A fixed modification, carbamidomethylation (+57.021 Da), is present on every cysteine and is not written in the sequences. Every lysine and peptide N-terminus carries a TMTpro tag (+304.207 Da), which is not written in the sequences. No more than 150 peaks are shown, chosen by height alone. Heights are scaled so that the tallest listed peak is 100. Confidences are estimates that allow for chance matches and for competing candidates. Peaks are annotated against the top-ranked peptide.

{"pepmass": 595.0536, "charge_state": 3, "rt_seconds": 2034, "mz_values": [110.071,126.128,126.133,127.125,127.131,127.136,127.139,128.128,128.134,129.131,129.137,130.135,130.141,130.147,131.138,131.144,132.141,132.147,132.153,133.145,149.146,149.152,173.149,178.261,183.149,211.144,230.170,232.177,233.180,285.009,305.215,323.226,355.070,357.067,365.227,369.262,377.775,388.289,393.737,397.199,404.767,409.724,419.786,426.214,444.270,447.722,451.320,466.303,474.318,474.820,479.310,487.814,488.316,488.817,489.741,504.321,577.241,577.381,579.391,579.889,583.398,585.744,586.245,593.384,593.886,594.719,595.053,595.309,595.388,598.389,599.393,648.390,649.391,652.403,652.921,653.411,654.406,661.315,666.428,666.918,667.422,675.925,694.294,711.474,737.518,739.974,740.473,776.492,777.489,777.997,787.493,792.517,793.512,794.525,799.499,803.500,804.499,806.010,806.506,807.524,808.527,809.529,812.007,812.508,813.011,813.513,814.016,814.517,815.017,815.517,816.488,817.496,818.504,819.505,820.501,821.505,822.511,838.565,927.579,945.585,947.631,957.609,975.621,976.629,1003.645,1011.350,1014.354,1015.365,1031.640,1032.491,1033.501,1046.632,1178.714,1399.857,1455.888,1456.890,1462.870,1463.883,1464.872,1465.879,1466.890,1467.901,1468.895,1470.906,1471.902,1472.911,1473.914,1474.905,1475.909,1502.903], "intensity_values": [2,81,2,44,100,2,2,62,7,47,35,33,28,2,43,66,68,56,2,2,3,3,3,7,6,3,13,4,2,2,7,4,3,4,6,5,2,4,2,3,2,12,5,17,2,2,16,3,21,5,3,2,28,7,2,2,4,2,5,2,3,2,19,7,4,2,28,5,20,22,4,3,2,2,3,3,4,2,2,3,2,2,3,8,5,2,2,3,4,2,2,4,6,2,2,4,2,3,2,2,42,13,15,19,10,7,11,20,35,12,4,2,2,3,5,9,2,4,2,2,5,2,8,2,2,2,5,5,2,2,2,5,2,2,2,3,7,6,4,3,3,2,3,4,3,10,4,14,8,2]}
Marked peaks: tag reporter 127.131, tag reporter 126.128, tag reporter 132.141, tag reporter 131.144, tag reporter 128.128, tag reporter 132.147, tag reporter 129.131, tag reporter 127.125, tag reporter 131.138, y4 808.527, tag reporter 129.137, tag reporter 130.135, tag reporter 130.141, p³⁺ 595.053, b3²⁺ 488.316, y2 598.389, p³⁺+i 595.388, y1 451.320, y4+i 809.529, b3 975.621, y3 711.474, b3²⁺+i 488.817, tag reporter 128.134, intact tag 305.215, b5²⁺ 593.384, b2²⁺ 419.786, a3 947.631, b1 737.518, y6 1046.632, b1²⁺ 369.262, b2 838.565, y2+i 599.393, b5²⁺+i 593.886, b6²⁺ 666.918, b3-H2O²⁺ 479.310, tag reporter 127.139, y5 945.585, tag reporter 132.153, tag reporter 126.133, H immonium 110.071, b3+i 976.629, tag reporter 127.136, b6²⁺+i 667.422, tag reporter 130.147, y4²⁺ 404.767, b3-H2O 957.609, tag reporter 133.145
Peptide matches: {"KTHPLFK": "99%"}
Molecular formula: C66[13C]21H142N14[15N]6O18 | Theoretical neutral mass: 1782.1338 Da | Precursor error: +2.9 ppm | Backbone bonds with an ion: 6 of 6 | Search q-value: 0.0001 | Neutral mass: 1782.139 Da | Order not fixed by the main ion series: none

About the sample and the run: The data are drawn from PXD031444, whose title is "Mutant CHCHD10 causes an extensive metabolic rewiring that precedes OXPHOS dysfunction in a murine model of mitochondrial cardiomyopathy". Sample origin: Mus musculus. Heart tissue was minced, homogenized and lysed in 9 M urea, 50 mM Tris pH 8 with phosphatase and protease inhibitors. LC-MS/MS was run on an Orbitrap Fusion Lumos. Sample details: material: heart. Digestion was done with trypsin. Peptides were fragmented with HCD and the spectra were recorded on Orbitrap Fusion Lumos.